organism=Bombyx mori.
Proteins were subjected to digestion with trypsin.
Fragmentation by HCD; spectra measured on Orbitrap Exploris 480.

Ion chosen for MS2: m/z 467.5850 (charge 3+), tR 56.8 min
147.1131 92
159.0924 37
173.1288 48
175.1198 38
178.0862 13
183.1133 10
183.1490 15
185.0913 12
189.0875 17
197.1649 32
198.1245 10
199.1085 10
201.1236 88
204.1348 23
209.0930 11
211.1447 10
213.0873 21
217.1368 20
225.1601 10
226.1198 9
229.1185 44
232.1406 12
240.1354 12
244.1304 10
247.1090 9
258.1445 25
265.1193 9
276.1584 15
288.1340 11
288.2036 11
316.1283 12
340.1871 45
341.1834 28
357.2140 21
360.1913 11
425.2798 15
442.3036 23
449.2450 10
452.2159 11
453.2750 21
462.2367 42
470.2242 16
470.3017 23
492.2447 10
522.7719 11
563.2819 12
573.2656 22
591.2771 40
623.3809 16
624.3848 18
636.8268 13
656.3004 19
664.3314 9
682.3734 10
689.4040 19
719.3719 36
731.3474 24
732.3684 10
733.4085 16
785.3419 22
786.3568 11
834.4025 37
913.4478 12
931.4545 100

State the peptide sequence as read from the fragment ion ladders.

The neutral mass of the precursor (m/z 467.5850, 3+) is 1399.733 Da.

Stepping through the y ions from the C-terminus, beginning from water plus a proton (19.018):
y1 147.1131: +128.0953 = K
y2 276.1584: +129.0453 = E
y3 462.2367: +186.0783 = W
y4 591.2771: +129.0404 = E
y5 719.3719: +128.0948 = K
y6 834.4025: +115.0306 = D
y7 931.4545: +97.0520 = P
Mass difference, last y ion to MH+: 469.29 = a gap, not read here

b ions, from the N-terminus, starting at a proton (1.007):
b? 357.2140: +356.2067 = a gap, not read here
b? 470.3017: +113.0877 = L/I
b? 682.3734: +212.0717 = a gap that fits D + P (order open)

What the steps support is <gap 356.2067>LPDKEWEK; they leave the rest open. L is written for L/I.

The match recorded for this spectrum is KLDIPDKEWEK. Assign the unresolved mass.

KLD accounts for the 356.2067 gap (calc. 356.206).
Total: 1399.735 Da calculated, 1399.733 Da from the precursor.

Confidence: 99%
What each peak is:
mz,ion
147.1131,y1
159.0924,immonium W
183.1490,int IP-CO
185.0913,int PD-CO
201.1236,int LD-CO
211.1447,int IP
213.0873,int PD
225.1601,b2-NH3
229.1185,int LD
244.1304,int DK
258.1445,y2-H2O
276.1584,y2
288.1340,int EW-CO
316.1283,int EW
340.1871,b3-NH3
341.1834,int PDK
357.2140,b3
360.1913,y5 2+
442.3036,a4
453.2750,b4-NH3
462.2367,y3
470.2242,int PDKE
470.3017,b4
522.7719,y8 2+
573.2656,y4-H2O
591.2771,y4
636.8268,y10 2+
656.3004,int PDKEW
682.3734,b6
719.3719,y5
834.4025,y6
913.4478,y7-H2O
931.4545,y7